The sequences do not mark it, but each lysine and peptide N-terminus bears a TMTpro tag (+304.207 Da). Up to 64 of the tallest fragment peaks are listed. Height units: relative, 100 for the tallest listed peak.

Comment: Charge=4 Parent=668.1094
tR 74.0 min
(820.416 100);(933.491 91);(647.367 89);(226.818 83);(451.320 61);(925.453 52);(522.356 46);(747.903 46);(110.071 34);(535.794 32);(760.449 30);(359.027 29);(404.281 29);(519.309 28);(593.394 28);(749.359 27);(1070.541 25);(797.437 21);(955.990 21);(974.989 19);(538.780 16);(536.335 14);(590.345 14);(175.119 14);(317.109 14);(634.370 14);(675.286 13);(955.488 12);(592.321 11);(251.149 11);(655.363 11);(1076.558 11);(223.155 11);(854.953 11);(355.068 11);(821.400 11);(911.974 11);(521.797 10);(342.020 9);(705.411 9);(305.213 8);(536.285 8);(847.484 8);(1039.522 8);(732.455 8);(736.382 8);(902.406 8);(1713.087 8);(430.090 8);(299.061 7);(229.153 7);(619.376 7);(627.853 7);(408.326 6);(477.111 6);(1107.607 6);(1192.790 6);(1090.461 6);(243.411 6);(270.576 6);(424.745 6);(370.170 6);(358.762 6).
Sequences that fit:
#1 VDQLSNDVNAMRSDVQAAK [0.99]
Mods: only the fixed ones | Calculated mass: 2668.4100 Da | Error: -0.5 ppm | Backbone bonds with an ion: 14 of 18 | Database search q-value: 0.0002 | Order taken from the database: N9-A10, M11-D14
Peak annotations: 305.21 = intact tag, 317.11 = internal SND, 404.28 = b1, 451.32 = y1, 519.31 = b2, 522.36 = y2, 593.39 = y3, 619.38 = a3, 647.37 = b3, 655.36 = y9^2, 732.46 = a4, 747.90 = y11^2, 760.45 = b4, 797.44 = y12^2, 847.48 = b5, 854.95 = y13^2, 911.97 = y14^2, 925.45 = b14^2, 955.49 = y15^2, 955.99 = y15^2 13C, 974.99 = b15^2, 1076.56 = b7
Probable co-eluting peptide: VTEADIHIASQLMDR/3 at m/z 668.36, with 175.12 = y1, 634.37 = b3, 705.41 = b4, 749.36 = y6, 1070.54 = y9

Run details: Peptides were produced with trypsin as the protease. Measured on Orbitrap Fusion Lumos.